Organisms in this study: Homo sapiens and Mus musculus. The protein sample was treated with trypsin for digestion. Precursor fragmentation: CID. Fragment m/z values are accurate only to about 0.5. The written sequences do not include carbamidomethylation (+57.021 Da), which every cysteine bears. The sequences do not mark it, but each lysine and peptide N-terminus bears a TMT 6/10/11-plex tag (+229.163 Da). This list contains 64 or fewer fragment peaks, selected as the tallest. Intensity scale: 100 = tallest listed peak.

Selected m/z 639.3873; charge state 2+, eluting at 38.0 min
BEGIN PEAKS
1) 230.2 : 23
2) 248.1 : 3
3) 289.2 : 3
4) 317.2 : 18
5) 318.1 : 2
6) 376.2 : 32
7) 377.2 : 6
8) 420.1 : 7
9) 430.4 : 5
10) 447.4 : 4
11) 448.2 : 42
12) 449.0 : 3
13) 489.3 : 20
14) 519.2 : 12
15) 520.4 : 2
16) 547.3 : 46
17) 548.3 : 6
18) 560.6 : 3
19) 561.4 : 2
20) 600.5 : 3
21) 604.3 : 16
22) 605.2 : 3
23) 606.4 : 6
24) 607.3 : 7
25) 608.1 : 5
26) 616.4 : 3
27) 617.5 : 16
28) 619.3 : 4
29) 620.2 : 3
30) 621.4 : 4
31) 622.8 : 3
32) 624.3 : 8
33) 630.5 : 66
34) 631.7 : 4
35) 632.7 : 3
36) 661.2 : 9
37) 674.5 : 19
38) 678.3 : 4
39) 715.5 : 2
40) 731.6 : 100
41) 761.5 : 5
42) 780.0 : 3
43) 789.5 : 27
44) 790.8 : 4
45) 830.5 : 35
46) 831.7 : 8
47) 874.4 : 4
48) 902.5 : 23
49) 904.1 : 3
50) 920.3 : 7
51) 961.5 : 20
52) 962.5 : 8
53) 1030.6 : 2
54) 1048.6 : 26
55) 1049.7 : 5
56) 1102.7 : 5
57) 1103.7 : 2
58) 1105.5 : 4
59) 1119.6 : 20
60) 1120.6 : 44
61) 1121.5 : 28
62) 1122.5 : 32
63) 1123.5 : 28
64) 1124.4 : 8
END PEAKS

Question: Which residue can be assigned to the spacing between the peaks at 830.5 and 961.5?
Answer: The gap comes to 131.0. The residue that fits is methionine (M), residue mass 131.0.

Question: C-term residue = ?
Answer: K, lysine.

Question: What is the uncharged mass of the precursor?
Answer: Take the m/z, subtract 1.00728, multiply what remains by 2, and you get 1276.760 Da.

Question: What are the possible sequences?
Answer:
#1 SMVGGQLK 99%

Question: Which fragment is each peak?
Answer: y5 (731.6), prec-H2O++ (630.5), b3 (547.3), b2 (448.2), y6 (830.5), y1 (376.2), b6 (789.5), b7 (902.5), y7 (961.5), y2 (489.3), y4 (674.5), b1 (317.2), b4 (604.3), y3 (617.5), a3 (519.2), b5 (661.2), y7 iso1 (962.5), a2 (420.1), b3 iso1 (548.3), y1 iso1 (377.2), b2-H2O (430.4), b2 iso1 (449.0), a1 (289.2), b4 iso1 (605.2), y3-NH3 (600.5)